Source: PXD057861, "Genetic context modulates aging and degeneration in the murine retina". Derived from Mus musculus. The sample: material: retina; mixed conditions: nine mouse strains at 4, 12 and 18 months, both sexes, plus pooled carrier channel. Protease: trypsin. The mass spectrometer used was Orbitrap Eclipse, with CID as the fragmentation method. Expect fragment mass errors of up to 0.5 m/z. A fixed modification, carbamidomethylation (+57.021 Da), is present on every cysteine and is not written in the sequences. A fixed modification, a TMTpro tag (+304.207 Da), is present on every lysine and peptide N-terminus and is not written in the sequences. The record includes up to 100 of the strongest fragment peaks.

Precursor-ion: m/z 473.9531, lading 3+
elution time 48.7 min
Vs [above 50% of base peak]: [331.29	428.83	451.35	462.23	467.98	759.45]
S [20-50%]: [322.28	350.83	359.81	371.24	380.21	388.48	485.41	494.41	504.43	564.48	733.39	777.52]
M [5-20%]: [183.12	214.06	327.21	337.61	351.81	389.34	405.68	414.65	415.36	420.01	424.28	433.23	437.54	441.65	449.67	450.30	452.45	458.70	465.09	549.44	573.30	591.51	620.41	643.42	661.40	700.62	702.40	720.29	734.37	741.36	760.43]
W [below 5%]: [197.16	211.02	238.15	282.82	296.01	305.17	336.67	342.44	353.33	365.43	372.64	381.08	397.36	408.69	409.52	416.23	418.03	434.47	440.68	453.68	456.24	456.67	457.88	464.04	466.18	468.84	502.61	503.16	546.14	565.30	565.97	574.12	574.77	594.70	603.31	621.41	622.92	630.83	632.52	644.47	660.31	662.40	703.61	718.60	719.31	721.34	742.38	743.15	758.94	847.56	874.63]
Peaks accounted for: 451.35 [y1 +K], 564.48 [y2 +L], 661.40 [y3 +P], 331.29 [y3^2], 759.45 [b4], 428.83 [b5^2 +P], 485.41 [b6^2 +L], 643.42 [y3-H2O], 420.01 [b5-H2O^2], 380.21 [b4^2 or y4^2], 467.98 [prec-H2O^3], 452.45 [y1 isotope], 565.30 [y2 isotope], 760.43 [b4 isotope]
Peptide matches:
1) ENNPPLK - very likely, 95%
Theoretical neutral mass: 1418.8379 Da; Explained intensity: 41%; Backbone bonds with an ion: 3 of 6; Order not fixed by the main ion series: E1-P4